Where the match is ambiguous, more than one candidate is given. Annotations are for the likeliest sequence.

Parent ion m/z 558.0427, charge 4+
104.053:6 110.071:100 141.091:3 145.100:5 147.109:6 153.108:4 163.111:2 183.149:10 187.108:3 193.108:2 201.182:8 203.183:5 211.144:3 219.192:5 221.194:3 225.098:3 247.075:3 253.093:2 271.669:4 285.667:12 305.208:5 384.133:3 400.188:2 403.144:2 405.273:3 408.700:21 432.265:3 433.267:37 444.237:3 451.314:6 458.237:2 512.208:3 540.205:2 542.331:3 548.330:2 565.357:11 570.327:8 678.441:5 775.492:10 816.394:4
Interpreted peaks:
* 451.314 = y1
* 565.357 = y2
* 678.441 = y3
* 775.492 = y4
* 433.267 = b1
* 570.327 = b2
* 285.667 = b2^2+
* 816.394 = b4
* 408.700 = b4^2+
* 458.237 = b5^2+
* 548.330 = y2-17
* 400.188 = b4-17^2+
* 405.273 = a1
* 542.331 = a2
* 183.149 = int PL-28
* 211.144 = int PL
* 225.098 = int DH-28
* 247.075 = int MD
* 253.093 = int DH
* 384.133 = int HMD
* 403.144 = int TGED
* 104.053 = Imm-M
* 110.071 = Imm-H
* 305.208 = tag ion
ID: [iTRAQ8plex]-QHMDVTGEDHPLNK[iTRAQ8plex]
Conf.: 0.99
Mods: an iTRAQ 8-plex tag on the N-terminus and an iTRAQ 8-plex tag on K14
Molecular formula: C81[13C]14H153N27[15N]2O30S
Calculated mass: 2228.1469 Da
Error: -2.3 ppm
Matched intensity: 82%
Backbone bonds with an ion: 8 of 13
Neutral mass: 2228.142 Da
Residues whose order the peaks leave open: M3-D4, T6-H10

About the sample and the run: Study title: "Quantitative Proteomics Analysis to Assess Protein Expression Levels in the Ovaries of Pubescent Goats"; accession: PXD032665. The sample was prepared from Capra hircus. Conditions of this sample: strain: Anhui white goat; material: ovary; itraq mix: prepubertal and pubertal ovaries. Cleaved with trypsin. Tandem mass spectra were obtained on Q Exactive HF.